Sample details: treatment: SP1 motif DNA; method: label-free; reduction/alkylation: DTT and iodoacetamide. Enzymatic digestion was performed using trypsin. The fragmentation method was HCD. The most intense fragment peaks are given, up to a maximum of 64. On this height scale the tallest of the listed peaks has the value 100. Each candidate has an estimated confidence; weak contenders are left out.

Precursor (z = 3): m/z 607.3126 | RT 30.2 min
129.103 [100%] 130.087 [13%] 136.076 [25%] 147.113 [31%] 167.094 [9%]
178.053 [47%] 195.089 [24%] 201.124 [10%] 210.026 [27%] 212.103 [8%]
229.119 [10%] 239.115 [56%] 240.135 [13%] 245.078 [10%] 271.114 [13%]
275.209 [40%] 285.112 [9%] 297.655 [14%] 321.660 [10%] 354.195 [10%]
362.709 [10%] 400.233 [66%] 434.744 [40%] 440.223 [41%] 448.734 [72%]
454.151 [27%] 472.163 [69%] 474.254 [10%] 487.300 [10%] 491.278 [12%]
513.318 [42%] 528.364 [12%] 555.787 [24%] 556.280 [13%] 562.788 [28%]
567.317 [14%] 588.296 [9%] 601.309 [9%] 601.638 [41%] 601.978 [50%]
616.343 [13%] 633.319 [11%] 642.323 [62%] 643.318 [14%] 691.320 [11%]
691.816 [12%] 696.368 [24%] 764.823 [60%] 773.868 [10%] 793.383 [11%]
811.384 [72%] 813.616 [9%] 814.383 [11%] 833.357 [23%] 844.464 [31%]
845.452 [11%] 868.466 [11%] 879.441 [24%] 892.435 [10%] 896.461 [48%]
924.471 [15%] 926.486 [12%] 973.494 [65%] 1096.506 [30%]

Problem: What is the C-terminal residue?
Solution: Lysine, symbol K.

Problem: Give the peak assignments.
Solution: 147.113 -> y1; 275.209 -> y2; 567.317 -> y4; 696.368 -> y5; 811.384 -> y6; 924.471 -> y7; 1096.506 -> y9; 400.233 -> b3; 513.318 -> b4; 362.709 -> b6^2; 896.461 -> b8; 448.734 -> b8^2; 562.788 -> b10^2; 129.103 -> y1-18; 130.087 -> y1-17; 793.383 -> y6-18; 354.195 -> b6-17^2; 879.441 -> b8-17; 440.223 -> b8-17^2; 868.466 -> a8; 601.309 -> p-18^3; 601.638 -> p-17^3; 136.076 -> imm Y; 601.978 -> p-17^3 13C

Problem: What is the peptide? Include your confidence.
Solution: RKDLPNGDIDEYEKK
Estimated confidence: 99%

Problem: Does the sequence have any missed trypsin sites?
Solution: Missed cleavage count: 3; located after R1, K2 and K14.

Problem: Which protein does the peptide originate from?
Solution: ATP-dependent RNA helicase DDX50 (DDX50, Q9BQ39), residues 93 to 107.

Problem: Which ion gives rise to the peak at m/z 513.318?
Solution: The ion at m/z 513.318 is b4, corresponding to the first 4 residues (RKDL), charge 1+.

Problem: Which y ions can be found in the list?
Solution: y1, y2, y4, y5, y6, y7 and y9.